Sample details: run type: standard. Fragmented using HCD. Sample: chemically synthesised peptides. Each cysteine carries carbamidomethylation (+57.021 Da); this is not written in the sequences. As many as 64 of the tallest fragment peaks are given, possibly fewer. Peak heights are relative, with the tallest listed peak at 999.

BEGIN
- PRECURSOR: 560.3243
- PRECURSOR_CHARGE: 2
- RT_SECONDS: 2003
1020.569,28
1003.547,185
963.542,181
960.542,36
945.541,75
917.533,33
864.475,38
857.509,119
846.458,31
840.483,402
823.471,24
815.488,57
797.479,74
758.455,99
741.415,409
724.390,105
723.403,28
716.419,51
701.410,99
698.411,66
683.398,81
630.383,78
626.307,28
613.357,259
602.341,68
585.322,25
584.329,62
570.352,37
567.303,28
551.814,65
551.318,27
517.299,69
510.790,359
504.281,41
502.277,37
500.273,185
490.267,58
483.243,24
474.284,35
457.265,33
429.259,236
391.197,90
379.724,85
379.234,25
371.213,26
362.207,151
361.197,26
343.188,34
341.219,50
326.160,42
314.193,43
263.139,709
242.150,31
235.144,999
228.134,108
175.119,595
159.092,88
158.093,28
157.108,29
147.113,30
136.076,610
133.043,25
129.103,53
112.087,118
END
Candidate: VYVQLWRR (prob. 99%)
Calculated monoisotopic mass: 1118.6349 Da | Share of listed intensity explained: 80% | Bonds covered: 6 of 7 | Stretches of unproven order: W6-R7
Ions assigned: 112.087 Imm-R-NH3, 136.076 Imm-Y, 157.108 y1-H2O, 158.093 y1-NH3, 159.092 Imm-W, 175.119 y1, 228.134 VQ internal, 235.144 a2, 242.150 QL internal, 263.139 b2, 314.193 y2-NH3, 341.219 VQL internal, 343.188 WR internal, 362.207 b3, 371.213 y5-NH3++, 379.724 y5++, 391.197 YVQ internal, 429.259 y6++, 490.267 b4, 500.273 y3-NH3, 502.277 y7-NH3++, 504.281 YVQL internal, 510.790 y7++, 517.299 y3, 551.318 prec-H2O++, 551.814 prec-NH3++, 584.329 QLWR internal, 613.357 y4-NH3, 630.383 y4, 741.415 y5-NH3, 840.483 y6-NH3, 857.509 y6, 1003.547 y7-NH3, 1020.569 y7